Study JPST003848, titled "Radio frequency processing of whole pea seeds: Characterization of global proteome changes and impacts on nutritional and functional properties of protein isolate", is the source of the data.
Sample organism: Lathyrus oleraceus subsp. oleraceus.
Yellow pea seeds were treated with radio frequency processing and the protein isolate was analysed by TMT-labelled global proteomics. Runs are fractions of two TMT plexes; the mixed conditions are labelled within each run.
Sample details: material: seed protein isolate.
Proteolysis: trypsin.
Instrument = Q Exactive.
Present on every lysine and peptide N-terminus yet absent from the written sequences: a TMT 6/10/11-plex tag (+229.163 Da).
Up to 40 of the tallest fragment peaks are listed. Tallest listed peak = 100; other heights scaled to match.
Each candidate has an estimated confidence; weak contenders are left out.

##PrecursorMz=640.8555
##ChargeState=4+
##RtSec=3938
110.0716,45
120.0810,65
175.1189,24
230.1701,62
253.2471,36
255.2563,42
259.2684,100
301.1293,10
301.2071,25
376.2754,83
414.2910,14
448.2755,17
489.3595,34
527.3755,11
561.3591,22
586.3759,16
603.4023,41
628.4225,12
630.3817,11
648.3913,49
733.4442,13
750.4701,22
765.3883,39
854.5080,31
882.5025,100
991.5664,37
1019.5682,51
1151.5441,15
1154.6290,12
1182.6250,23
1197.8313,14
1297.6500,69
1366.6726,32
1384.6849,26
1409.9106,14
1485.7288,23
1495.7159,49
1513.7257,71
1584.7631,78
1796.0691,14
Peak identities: 376.2754 is y1+ +K | 489.3595 is y2+ +I | 603.4023 is y3+ +N | 750.4701 is y4+ +F | 301.2071 is b1+ +A | 448.2755 is b2+ +F | 561.3591 is b3+ +L | 648.3913 is b4+ +S | 882.5025 is b6+ +PH | 1019.5682 is b7+ +H | 1182.6250 is b8+ +Y | 1297.6500 is b9+ +D | 1384.6849 is b10+ +S | 1513.7257 is b11+ +E | 1584.7631 is b12+ +A | 586.3759 is y3-NH3+ | 733.4442 is y4-NH3+ | 630.3817 is b4-H2O+ | 1366.6726 is b10-H2O+ | 1495.7159 is b11-H2O+ | 854.5080 is a6+ | 991.5664 is a7+ | 1154.6290 is a8+ | 1485.7288 is a11+ | 301.1293 is HY internal | 110.0716 is imm H | 120.0810 is imm F | 230.1701 is whole tag
Peptide matches:
  AFLSPHHYDSEAILFNIK	0.99
Modified residues: only the fixed ones
Calculated mass: 2559.3891 Da
Mass error: +1.5 ppm
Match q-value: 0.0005
Source protein: p54 protein (p54, O49927)
Location: 139-156
Species: Pisum sativum
Observed mass: 2559.393 Da